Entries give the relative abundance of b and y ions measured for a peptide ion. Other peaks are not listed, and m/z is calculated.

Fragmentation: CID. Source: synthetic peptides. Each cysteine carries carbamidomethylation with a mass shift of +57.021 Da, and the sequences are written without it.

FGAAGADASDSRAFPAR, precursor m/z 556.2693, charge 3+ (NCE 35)
172.108 = 1 y3++, 175.119 = 1 y1, 205.097 = 11 b2, 246.156 = 1 y2, 276.134 = 14 b3, 281.161 = 1 y5++, 343.209 = 1 y3, 347.171 = 8 b4, 359.211 = 1 y6++, 402.727 = 28 y7++,
404.193 = 3 b5, 460.241 = 2 y8++, 475.230 = 3 b6, 490.277 = 1 y4, 503.757 = 5 y9++, 539.275 = 11 y10++, 561.314 = 1 y5, 589.265 = 1 b13++, 590.257 = 2 b7, 596.789 = 24 y11++,
632.307 = 11 y12++, 660.818 = 100 y13++, 661.294 = 100 b8, 696.337 = 56 y14++, 711.326 = 1 b15++, 717.415 = 1 y6, 731.855 = 29 y15++, 746.844 = 1 b16++, 748.326 = 1 b9, 760.366 = 23 y16++,
804.448 = 1 y7, 863.353 = 6 b10, 919.474 = 1 y8, 950.385 = 1 b11, 1077.544 = 1 y10, 1177.523 = 1 b13

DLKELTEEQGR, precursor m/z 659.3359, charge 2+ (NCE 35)
229.118 = 1 b2, 232.140 = 2 y2, 300.174 = 1 b5++, 357.213 = 3 b3, 360.170 = 5 y6++, 360.199 = 5 y3, 415.219 = 1 b7++, 481.233 = 1 y8++, 486.256 = 10 b4, 489.242 = 9 y4,
543.769 = 2 b9++, 545.280 = 18 y9++, 572.280 = 1 b10++, 599.340 = 11 b5, 601.822 = 100 y10++, 618.284 = 24 y5, 700.388 = 3 b6, 719.332 = 30 y6, 829.430 = 4 b7, 832.416 = 30 y7,
958.473 = 3 b8, 961.458 = 36 y8, 1086.531 = 2 b9, 1089.553 = 1 y9, 1143.553 = 2 b10

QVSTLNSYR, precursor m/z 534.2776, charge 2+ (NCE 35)
175.119 = 11 y1, 228.134 = 18 b2, 270.132 = 1 y4++, 315.166 = 3 b3, 338.182 = 18 y2, 377.198 = 8 y6++, 416.214 = 3 b4, 420.714 = 45 y7++, 425.214 = 53 y3, 470.248 = 6 y8++,
529.298 = 1 b5, 539.257 = 48 y4, 643.341 = 2 b6, 652.341 = 55 y5, 730.373 = 1 b7, 753.389 = 18 y6, 840.421 = 100 y7, 893.436 = 2 b8, 939.489 = 1 y8

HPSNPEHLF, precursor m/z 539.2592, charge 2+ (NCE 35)
166.086 = 3 y1, 235.119 = 46 b2, 267.127 = 1 b5++, 279.170 = 15 y2, 322.151 = 1 b3, 331.648 = 3 b6++, 400.178 = 100 b7++, 416.229 = 9 y3, 422.203 = 1 y7++, 436.194 = 3 b4,
456.720 = 100 b8++, 470.730 = 54 y8++, 533.247 = 1 b5, 545.272 = 1 y4, 642.325 = 10 y5, 662.289 = 14 b6, 756.367 = 6 y6, 799.348 = 20 b7, 843.400 = 37 y7, 912.432 = 4 b8,
940.452 = 16 y8

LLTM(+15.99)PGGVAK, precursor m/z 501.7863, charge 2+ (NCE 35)
147.113 = 1 y1, 216.134 = 1 y5++, 218.150 = 3 y2, 227.175 = 23 b2, 264.661 = 1 y6++, 317.218 = 1 y3, 328.223 = 9 b3, 338.178 = 1 y7++, 374.240 = 3 y4, 388.702 = 100 y8++,
431.261 = 3 y5, 445.244 = 13 y9++, 475.258 = 19 b4, 528.314 = 70 y6, 572.311 = 1 b5, 629.333 = 1 b6, 675.349 = 18 y7, 686.354 = 1 b7, 776.397 = 91 y8, 785.423 = 3 b8,
856.460 = 5 b9, 889.481 = 3 y9

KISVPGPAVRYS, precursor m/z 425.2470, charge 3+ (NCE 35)
165.113 = 1 b3++, 213.111 = 1 y3++, 242.186 = 2 b2, 262.645 = 2 y4++, 263.173 = 5 b5++, 269.113 = 5 y2, 291.684 = 6 b6++, 298.164 = 2 y5++, 329.218 = 3 b3, 340.211 = 15 b7++,
346.690 = 100 y6++, 375.729 = 32 b8++, 423.727 = 1 y8++, 425.214 = 1 y3, 425.263 = 1 b9++, 428.287 = 1 b4, 473.261 = 3 y9++, 503.314 = 5 b10++, 524.283 = 30 y4, 525.340 = 17 b5,
573.319 = 10 y11++, 582.361 = 47 b6, 584.846 = 9 b11++, 595.320 = 16 y5, 679.414 = 1 b7, 692.373 = 7 y6, 749.394 = 5 y7, 750.451 = 6 b8, 846.447 = 1 y8, 945.515 = 1 y9,
1032.547 = 1 y10

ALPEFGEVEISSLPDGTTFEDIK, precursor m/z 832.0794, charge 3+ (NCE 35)
260.197 = 2 y2, 282.181 = 1 b3, 326.171 = 1 y5++, 375.224 = 2 y3, 411.224 = 2 b4, 427.219 = 1 y7++, 504.266 = 5 y4, 513.243 = 1 y9++, 558.292 = 4 b5, 561.769 = 42 y10++,
615.314 = 4 b6, 618.311 = 11 y11++, 651.335 = 6 y5, 661.827 = 6 y12++, 705.343 = 12 y13++, 744.356 = 12 b7, 752.383 = 8 y6, 761.885 = 7 y14++, 826.407 = 1 y15++, 843.425 = 4 b8,
853.430 = 2 y7, 875.941 = 3 y16++, 910.452 = 7 y8, 940.462 = 3 y17++, 968.973 = 3 y18++, 972.467 = 8 b9, 1025.479 = 4 y9, 1042.507 = 5 y19++, 1085.551 = 8 b10, 1107.028 = 2 y20++,
1122.531 = 100 y10, 1155.555 = 12 y21++, 1172.583 = 5 b11, 1212.097 = 1 y22++, 1235.615 = 2 y11, 1259.615 = 4 b12, 1322.647 = 1 y12, 1372.699 = 7 b13, 1409.679 = 1 y13, 1584.779 = 1 b15

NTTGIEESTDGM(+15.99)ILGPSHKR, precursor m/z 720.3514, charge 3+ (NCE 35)
216.098 = 7 b2, 264.156 = 1 y4++, 303.214 = 1 y2, 317.146 = 1 b3, 341.193 = 5 y6++, 374.167 = 3 b4, 397.735 = 2 y7++, 440.273 = 1 y3, 454.277 = 2 y8++, 487.251 = 8 b5,
527.305 = 2 y4, 556.306 = 17 y10++, 613.819 = 6 y11++, 616.294 = 5 b6, 624.358 = 3 y5, 664.343 = 7 y12++, 681.379 = 5 y6, 745.336 = 2 b7, 772.380 = 31 y14++, 794.463 = 3 y7,
832.368 = 1 b8, 836.902 = 100 y15++, 893.444 = 27 y16++, 907.547 = 1 y8, 928.920 = 1 b18++, 933.416 = 2 b9, 1023.002 = 1 y19++, 1048.443 = 2 b10, 1054.583 = 1 y9, 1111.604 = 2 y10,
1226.631 = 1 y11, 1252.500 = 1 b12, 1327.679 = 1 y12, 1365.584 = 1 b13, 1478.668 = 1 b14

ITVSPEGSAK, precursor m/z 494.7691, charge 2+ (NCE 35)
147.113 = 1 y1, 215.139 = 29 b2, 218.150 = 1 y2, 246.127 = 1 y5++, 294.653 = 3 y6++, 305.182 = 1 y3, 314.207 = 2 b3, 338.169 = 1 y7++, 362.203 = 1 y4, 387.703 = 7 y8++,
401.239 = 10 b4, 438.227 = 4 y9++, 491.246 = 1 y5, 498.292 = 1 b5, 588.299 = 29 y6, 627.335 = 1 b6, 675.331 = 49 y7, 684.356 = 1 b7, 771.388 = 1 b8, 774.399 = 100 y8,
842.425 = 1 b9, 875.447 = 11 y9

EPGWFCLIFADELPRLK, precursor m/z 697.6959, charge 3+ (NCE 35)
227.103 = 1 b2, 257.179 = 1 y4++, 260.197 = 1 y2, 284.124 = 1 b3, 378.242 = 1 y6++, 416.298 = 1 y3, 435.756 = 1 y7++, 470.203 = 1 b4, 471.274 = 1 y8++, 513.351 = 1 y4,
544.809 = 2 y9++, 601.351 = 1 y10++, 626.435 = 1 y5, 657.893 = 2 y11++, 737.908 = 24 y12++, 755.477 = 1 y6, 777.302 = 1 b6, 811.442 = 100 y13++, 870.504 = 1 y7, 890.387 = 1 b7,
904.482 = 1 y14++, 916.445 = 1 b15++, 932.993 = 7 y15++, 941.541 = 1 y8, 972.987 = 1 b16++, 981.519 = 1 y16++, 1003.471 = 1 b8, 1088.610 = 1 y9, 1150.539 = 1 b9, 1201.694 = 1 y10,
1314.778 = 1 y11, 1336.603 = 1 b11, 1465.646 = 1 b12

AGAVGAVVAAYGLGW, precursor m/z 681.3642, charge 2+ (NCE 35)
200.103 = 1 b3, 205.097 = 10 y1, 262.119 = 37 y2, 299.171 = 5 b4, 356.193 = 3 b5, 375.203 = 7 y3, 427.230 = 17 b6, 432.224 = 42 y4, 526.298 = 73 b7, 595.287 = 70 y5,
625.367 = 96 b8, 666.325 = 62 y6, 696.404 = 39 b9, 737.362 = 100 y7, 767.441 = 75 b10, 836.430 = 97 y8, 930.504 = 74 b11, 935.499 = 23 y9, 987.526 = 18 b12, 1006.536 = 3 y10,
1063.557 = 19 y11, 1100.610 = 70 b13, 1157.631 = 51 b14, 1162.625 = 5 y12, 1233.663 = 1 y13, 1290.684 = 1 y14

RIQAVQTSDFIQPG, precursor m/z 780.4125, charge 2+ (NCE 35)
270.192 = 1 b2, 301.151 = 6 y3, 398.251 = 2 b3, 399.235 = 1 b7++, 414.235 = 1 y4, 469.288 = 2 b4, 500.265 = 2 b9++, 561.303 = 1 y5, 568.357 = 15 b5, 573.799 = 19 b10++,
630.341 = 45 b11++, 676.330 = 5 y6, 694.370 = 90 b12++, 696.415 = 10 b6, 742.896 = 9 b13++, 763.362 = 4 y7, 797.463 = 4 b7, 864.410 = 4 y8, 884.495 = 5 b8, 992.468 = 7 y9,
999.522 = 8 b9, 1091.537 = 1 y10, 1146.590 = 15 b10, 1162.574 = 1 y11, 1259.674 = 35 b11, 1290.632 = 1 y12, 1387.733 = 100 b12

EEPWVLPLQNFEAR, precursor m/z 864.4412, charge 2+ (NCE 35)
246.156 = 1 y2, 259.092 = 1 b2, 356.145 = 1 b3, 375.199 = 1 y3, 487.756 = 1 y8++, 522.267 = 1 y4, 542.225 = 1 b4, 544.298 = 1 y9++, 593.833 = 1 y10++, 636.310 = 3 y5,
641.293 = 14 b5, 686.872 = 1 y11++, 735.399 = 73 y12++, 754.377 = 32 b6, 764.369 = 2 y6, 799.920 = 1 y13++, 851.430 = 1 b7, 877.453 = 1 y7, 964.514 = 1 b8, 974.505 = 100 y8,
1087.589 = 47 y9, 1092.572 = 1 b9, 1186.658 = 7 y10, 1206.615 = 1 b10, 1353.684 = 1 b11, 1372.737 = 1 y11, 1469.790 = 1 y12, 1482.726 = 1 b12, 1553.763 = 1 b13